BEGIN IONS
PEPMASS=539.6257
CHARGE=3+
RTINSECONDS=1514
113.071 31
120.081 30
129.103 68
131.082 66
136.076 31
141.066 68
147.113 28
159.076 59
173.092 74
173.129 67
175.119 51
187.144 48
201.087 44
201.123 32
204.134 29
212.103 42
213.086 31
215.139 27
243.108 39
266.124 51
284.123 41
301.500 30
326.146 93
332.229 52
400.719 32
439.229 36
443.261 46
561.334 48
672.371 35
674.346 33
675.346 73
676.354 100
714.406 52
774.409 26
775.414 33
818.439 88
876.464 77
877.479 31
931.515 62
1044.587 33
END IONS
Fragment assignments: 147.113: y1 +K, 332.229: y2 +K[+57.0215], 561.334: y4 +TQ, 818.439: y6 +EQ, 931.515: y7 +L, 1044.587: y8 +L, 159.076: b2 +GT, 129.103: y1-H2O, 443.261: y3-NH3, 672.371: y5-NH3, 400.719: y6-H2O(2+), 141.066: b2-H2O, 212.103: b3-H2O, 326.146: b4-H2O, 131.082: a2
Hits:
1. GTANQTLLEQTQK[+57.0215]K	0.70

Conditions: Organism: Streptomyces peucetius subsp. caesius. The proteins underwent trypsin digestion. Instrument used: Q Exactive HF. Fragmentation used: HCD.